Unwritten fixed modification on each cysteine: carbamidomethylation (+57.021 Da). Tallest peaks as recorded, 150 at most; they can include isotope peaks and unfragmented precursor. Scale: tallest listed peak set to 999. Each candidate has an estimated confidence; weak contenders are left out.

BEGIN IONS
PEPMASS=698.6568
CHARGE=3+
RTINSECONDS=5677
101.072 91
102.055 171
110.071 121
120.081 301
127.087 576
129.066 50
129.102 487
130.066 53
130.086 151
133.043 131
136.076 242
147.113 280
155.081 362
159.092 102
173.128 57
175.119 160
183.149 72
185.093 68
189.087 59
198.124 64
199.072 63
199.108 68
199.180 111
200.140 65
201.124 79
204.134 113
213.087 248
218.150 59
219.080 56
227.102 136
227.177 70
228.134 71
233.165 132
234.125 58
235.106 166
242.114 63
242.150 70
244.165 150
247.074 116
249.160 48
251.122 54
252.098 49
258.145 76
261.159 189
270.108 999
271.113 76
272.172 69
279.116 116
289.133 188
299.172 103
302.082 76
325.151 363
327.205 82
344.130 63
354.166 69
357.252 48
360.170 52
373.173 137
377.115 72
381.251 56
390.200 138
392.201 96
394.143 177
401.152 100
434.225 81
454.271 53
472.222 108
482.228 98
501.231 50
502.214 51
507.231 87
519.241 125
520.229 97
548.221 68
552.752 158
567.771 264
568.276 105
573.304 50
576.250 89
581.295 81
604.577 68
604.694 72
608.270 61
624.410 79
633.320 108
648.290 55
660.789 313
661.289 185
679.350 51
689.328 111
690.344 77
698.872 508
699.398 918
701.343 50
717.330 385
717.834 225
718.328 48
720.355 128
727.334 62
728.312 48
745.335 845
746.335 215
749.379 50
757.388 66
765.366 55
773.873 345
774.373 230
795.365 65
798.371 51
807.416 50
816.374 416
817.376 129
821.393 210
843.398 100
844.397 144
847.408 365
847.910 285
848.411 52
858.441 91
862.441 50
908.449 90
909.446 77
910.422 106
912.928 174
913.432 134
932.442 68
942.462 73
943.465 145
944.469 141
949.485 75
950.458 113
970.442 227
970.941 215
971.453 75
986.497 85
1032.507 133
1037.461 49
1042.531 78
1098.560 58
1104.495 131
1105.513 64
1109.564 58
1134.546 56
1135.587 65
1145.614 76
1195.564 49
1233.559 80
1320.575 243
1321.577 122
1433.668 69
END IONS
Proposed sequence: GPDMFLLSECKAPEENEK
Certainty: high
Modified residues: only the fixed ones; Mass error: +1.9 ppm; Matched intensity: 60%; Backbone bonds with an ion: 13 of 17; Organism: Mus musculus; Precursor neutral mass: 2092.949 Da; Residues the ladder does not order: G1-P2, S8-E9, C10-K11, N16-E17
What each peak is: [(102.055, "E immonium"), (120.081, "F immonium"), (127.087, "a2"), (129.102, "y1-H2O"), (130.066, "y2-NH3 2+"), (130.086, "y1-NH3"), (133.043, "C(cam) immonium"), (147.113, "y1"), (155.081, "b2"), (173.128, "internal-LS-CO"), (185.093, "internal-PD-CO"), (199.108, "internal-PE-CO"), (199.180, "internal-LL-CO"), (200.140, "internal-KA"), (201.124, "internal-LS"), (213.087, "internal-PD"), (219.080, "internal-DM-CO"), (227.102, "internal-PE"), (227.177, "internal-LL"), (233.165, "internal-FL-CO"), (242.114, "a3"), (247.074, "internal-DM"), (251.122, "y4-H2O 2+"), (252.098, "b3-H2O"), (258.145, "y2-H2O"), (261.159, "internal-FL"), (270.108, "b3"), (271.113, "b3 iso1"), (279.116, "internal-MF"), (289.133, "internal-CK"), (344.130, "internal-PDM"), (360.170, "internal-CKA"), (373.173, "y6 2+"), (377.115, "internal-SEC"), (390.200, "y3"), (392.201, "internal-MFL"), (394.143, "internal-DMF"), (401.152, "b4"), (501.231, "y4-H2O"), (502.214, "y4-NH3"), (507.231, "internal-DMFL"), (519.241, "y4"), (548.221, "b5"), (552.752, "y9 2+"), (608.270, "y10-H2O 2+"), (648.290, "y5"), (660.789, "y11 2+"), (661.289, "y11 2+ iso1"), (717.330, "y12 2+"), (717.834, "y12 2+ iso1"), (727.334, "y6-H2O"), (728.312, "y6-NH3"), (745.335, "y6"), (746.335, "y6 iso1"), (765.366, "y13-NH3 2+"), (773.873, "y13 2+"), (774.373, "y13 2+ iso1"), (798.371, "y7-H2O"), (816.374, "y7"), (817.376, "y7 iso1"), (843.398, "b8-H2O"), (847.408, "y14 2+"), (847.910, "y14 2+ iso1"), (848.411, "y14 2+ iso2"), (912.928, "y15 2+"), (913.432, "y15 2+ iso1"), (970.442, "y16 2+"), (970.941, "y16 2+ iso1"), (1104.495, "y9"), (1320.575, "y11"), (1321.577, "y11 iso1"), (1433.668, "y12")]

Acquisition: Sample species: Mus musculus. Experimental condition: genotype: wild type; material: spleen; extract: integral membrane fraction (carbonate-extracted); time: adult. Proteolysis was carried out with trypsin.